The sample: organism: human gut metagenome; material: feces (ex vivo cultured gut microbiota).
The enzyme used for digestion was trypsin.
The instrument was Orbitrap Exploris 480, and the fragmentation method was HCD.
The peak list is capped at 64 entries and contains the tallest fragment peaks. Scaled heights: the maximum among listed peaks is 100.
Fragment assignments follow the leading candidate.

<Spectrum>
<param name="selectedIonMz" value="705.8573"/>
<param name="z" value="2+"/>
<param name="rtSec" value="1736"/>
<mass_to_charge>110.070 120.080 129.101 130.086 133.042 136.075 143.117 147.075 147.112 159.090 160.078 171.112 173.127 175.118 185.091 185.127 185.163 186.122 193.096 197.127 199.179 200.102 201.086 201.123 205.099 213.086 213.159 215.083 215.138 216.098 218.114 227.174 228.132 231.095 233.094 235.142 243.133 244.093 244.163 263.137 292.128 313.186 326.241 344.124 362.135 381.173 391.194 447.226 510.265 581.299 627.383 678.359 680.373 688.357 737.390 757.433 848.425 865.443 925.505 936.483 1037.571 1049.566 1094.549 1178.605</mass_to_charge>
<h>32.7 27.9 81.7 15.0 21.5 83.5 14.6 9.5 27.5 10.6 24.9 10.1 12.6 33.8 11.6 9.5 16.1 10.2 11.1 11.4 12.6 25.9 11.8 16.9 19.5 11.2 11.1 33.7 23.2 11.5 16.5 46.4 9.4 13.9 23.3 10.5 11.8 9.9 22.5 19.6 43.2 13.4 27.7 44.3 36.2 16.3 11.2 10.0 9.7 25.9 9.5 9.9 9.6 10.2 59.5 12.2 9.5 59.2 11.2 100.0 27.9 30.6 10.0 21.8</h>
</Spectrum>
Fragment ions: 175.12 = y1 +R, 510.27 = y4 +TAY, 581.30 = y5 +A, 680.37 = y6 +V, 737.39 = y7 +G, 865.44 = y8 +Q, 936.48 = y9 +A, 1049.57 = y10 +I, 1178.61 = y11 +E, 233.09 = b2 +MT, 362.14 = b3 +E, 848.43 = y8-NH3, 215.08 = b2-H2O, 344.12 = b3-H2O, 205.10 = a2, 143.12 = int(VA-CO), 171.11 = int(VA), 185.13 = int(IA), 200.10 = int(AQ), 213.09 = int(TE-H2O), 215.14 = int(EI-CO), 228.13 = int(GVA), 231.10 = int(TE), 243.13 = int(EI), 313.19 = int(IAQ), 136.08 = imm. Y
Likeliest peptide: MTEIAQGVATAYR
Probability: 0.99
Could also be: n/a
Chemical formula: C60H99N17O20S
Cleavages seen: 9 of 12
Neutral mass: 1409.700 Da
Residues whose order the peaks leave open: M1-T2, T10-Y12